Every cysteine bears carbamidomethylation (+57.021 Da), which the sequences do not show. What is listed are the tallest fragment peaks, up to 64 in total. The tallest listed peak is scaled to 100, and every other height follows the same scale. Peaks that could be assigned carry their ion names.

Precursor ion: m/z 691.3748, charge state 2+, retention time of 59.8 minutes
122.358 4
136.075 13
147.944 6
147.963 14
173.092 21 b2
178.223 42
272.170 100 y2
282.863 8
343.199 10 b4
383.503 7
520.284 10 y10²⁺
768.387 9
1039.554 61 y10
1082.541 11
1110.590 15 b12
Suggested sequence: TAVAPSAVNLADPR - uncertain

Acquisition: The specimen is from Homo sapiens. Sample details: strain: HEK293T; material: cells; genotype: mysterin RZ finger mutant (H4509A) overexpression; extract: K-ε-GG ubiquitin remnant peptide enrichment. For digestion, trypsin was used. The peptide ions were fragmented by HCD; the mass spectrometer was Orbitrap Fusion Lumos.